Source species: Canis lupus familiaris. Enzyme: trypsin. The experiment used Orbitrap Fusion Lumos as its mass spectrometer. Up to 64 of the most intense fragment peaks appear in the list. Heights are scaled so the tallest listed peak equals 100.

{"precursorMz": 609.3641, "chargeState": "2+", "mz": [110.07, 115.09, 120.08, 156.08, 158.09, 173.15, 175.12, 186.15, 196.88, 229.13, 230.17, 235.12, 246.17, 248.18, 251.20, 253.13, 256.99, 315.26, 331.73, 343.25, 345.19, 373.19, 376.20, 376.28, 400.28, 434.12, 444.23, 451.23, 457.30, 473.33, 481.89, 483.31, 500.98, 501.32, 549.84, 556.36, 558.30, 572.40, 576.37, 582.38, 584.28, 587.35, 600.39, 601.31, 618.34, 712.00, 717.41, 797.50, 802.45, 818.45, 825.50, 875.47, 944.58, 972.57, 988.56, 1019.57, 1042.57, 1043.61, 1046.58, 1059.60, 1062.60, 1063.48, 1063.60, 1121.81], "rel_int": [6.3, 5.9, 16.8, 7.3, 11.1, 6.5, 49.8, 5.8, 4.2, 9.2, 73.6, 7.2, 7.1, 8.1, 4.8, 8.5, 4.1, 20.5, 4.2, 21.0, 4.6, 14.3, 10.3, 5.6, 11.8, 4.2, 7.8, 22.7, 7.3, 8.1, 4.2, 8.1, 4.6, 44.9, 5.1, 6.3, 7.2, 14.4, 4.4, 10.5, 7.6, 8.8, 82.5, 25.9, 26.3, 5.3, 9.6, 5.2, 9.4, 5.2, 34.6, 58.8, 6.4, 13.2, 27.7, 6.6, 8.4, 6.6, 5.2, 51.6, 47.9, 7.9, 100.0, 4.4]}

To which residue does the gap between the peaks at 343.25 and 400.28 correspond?
Gap 57.03: glycine (G), residue mass 57.02.

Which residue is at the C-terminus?
That is arginine (R).

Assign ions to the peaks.
175.12 -> y1 +R | 618.34 -> y5 | 717.41 -> y6 +V | 818.45 -> y7 +T | 875.47 -> y8 +G | 343.25 -> b1 +[TMT6plex]-L | 400.28 -> b2 +G | 501.32 -> b3 +T | 600.39 -> b4 +V | 825.50 -> b6 +PQ | 972.57 -> b7 +F | 1043.61 -> b8 +A | 158.09 -> y1-NH3 | 229.13 -> y2-NH3 | 376.20 -> y3-NH3 | 601.31 -> y5-NH3 | 483.31 -> b3-H2O | 582.38 -> b4-H2O | 315.26 -> a1 | 473.33 -> a3 | 572.40 -> a4 | 797.50 -> a6 | 944.58 -> a7 | 373.19 -> int(PQF) | 444.23 -> int(PQFA) | 120.08 -> immonium F | 230.17 -> cleaved tag

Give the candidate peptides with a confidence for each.
[TMT6plex]-LGTVPQFAR
Reliability: firm

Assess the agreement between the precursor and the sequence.
The calculated value is m/z 609.3638, and the resulting error is +0.5 ppm.

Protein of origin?
Basement membrane-specific heparan sulfate proteoglycan core protein (HSPG2, A0A8C0M575), residues 109 to 117.

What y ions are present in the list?
y1, y5, y6, y7 and y8.